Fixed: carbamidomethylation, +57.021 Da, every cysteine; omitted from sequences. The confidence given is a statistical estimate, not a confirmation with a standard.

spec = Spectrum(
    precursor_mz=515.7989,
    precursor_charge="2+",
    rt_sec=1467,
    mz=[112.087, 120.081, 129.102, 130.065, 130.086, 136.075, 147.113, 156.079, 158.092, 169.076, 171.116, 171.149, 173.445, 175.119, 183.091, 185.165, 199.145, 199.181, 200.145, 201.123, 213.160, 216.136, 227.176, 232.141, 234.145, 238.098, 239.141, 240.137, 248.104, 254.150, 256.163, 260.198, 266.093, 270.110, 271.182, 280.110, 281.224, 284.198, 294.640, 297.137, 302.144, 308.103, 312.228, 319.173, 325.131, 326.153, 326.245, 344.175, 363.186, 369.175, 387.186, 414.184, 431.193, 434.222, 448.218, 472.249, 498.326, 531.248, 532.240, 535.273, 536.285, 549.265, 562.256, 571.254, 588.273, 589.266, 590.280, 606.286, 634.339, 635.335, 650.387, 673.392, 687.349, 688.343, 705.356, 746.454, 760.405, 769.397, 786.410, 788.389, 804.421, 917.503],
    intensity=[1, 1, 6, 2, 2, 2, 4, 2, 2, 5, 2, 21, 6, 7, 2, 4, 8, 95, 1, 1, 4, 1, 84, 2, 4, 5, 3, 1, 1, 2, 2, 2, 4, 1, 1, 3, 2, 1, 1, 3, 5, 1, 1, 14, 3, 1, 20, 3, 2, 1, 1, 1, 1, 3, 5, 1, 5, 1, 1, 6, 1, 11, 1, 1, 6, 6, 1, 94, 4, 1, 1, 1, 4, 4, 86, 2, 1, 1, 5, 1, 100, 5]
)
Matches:
  LIVVGTESGR (0.99)
Monoisotopic mass: 1029.5819 Da
Mass error: +1.3 ppm
Share of listed intensity explained: 84%
Bonds covered: 9 of 9
Organism: Fusobacterium nucleatum
Neutral mass: 1029.583 Da
Ions assigned: 804.421 y8 | 199.181 a2 | 606.286 y6 | 705.356 y7 | 227.176 b2 | 171.149 internal VV-28 | 326.245 b3 | 319.173 y3 | 549.265 y5 | 199.145 internal VV | 175.119 y1 | 588.273 y6-18 | 589.266 y6-17 | 448.218 y4 | 917.503 y9 | 786.410 y8-18 | 302.144 y3-17 | 185.165 internal IV-28 | 687.349 y7-18 | 213.160 internal IV | 344.175 y7-18^2 | 158.092 y1-17 | 232.141 y2 | 294.640 y6-18^2 | 312.228 internal IVV | 431.193 y4-17 | 532.240 y5-17 | 112.087 imm(R-17) | 531.248 y5-18 | 387.186 internal VGTE

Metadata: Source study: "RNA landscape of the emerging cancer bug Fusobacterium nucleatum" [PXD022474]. Sample species: Fusobacterium nucleatum subsp. nucleatum ATCC 23726. Sample details: strain: ATCC 23726. The digestion used trypsin. Instrument: Orbitrap Fusion (fragmentation by HCD).